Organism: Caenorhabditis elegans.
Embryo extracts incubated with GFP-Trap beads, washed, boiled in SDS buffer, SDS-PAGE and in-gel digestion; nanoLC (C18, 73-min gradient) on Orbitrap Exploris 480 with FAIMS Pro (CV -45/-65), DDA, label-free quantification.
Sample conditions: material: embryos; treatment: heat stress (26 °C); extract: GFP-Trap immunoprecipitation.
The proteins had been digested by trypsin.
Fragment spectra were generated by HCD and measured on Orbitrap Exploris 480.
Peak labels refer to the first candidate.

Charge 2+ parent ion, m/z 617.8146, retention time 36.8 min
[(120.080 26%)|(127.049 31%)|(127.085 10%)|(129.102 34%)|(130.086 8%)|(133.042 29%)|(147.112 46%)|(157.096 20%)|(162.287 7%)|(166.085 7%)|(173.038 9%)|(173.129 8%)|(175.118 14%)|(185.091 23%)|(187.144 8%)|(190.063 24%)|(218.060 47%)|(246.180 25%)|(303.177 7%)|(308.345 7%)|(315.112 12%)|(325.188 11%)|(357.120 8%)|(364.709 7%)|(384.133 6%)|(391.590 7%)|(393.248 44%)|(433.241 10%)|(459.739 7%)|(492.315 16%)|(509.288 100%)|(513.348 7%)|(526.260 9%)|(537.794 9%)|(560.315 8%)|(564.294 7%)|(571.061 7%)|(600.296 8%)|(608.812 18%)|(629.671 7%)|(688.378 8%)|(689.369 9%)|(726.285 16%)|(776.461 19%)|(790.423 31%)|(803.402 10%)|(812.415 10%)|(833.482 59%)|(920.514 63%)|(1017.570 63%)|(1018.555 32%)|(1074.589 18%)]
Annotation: 147.112 (y1+ +K) | 246.180 (y2+ +V) | 393.248 (y3+ +F) | 492.315 (y4+ +V) | 776.461 (y7+ +GNL) | 833.482 (y8+ +G) | 920.514 (y9+ +S) | 1017.570 (y10+ +P) | 509.288 (y10++) | 1074.589 (y11+ +G) | 537.794 (y11++) | 218.060 (b2+ +C[+57.0215]G) | 315.112 (b3+ +P) | 129.102 (y1-H2O+) | 130.086 (y1-NH3+) | 384.133 (b4-H2O+) | 726.285 (b8-NH3+) | 133.042 (a1+) | 190.063 (a2+) | 608.812 (precursor-H2O++) | 157.096 (internal-PS-CO) | 185.091 (internal-PS) | 526.260 (internal-PSGGNL) | 120.080 (imm. F)
Sequence: C[+57.0215]GPSGGNLVFVK (near certain)
Explained intensity: 71% | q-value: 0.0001 | From protein: PAN domain protein (noah-2, Q9XUE5) | Protein positions: 211-222 | Taxon: Caenorhabditis elegans | Measured neutral mass: 1233.615 Da | Stretches of unproven order: G6-L8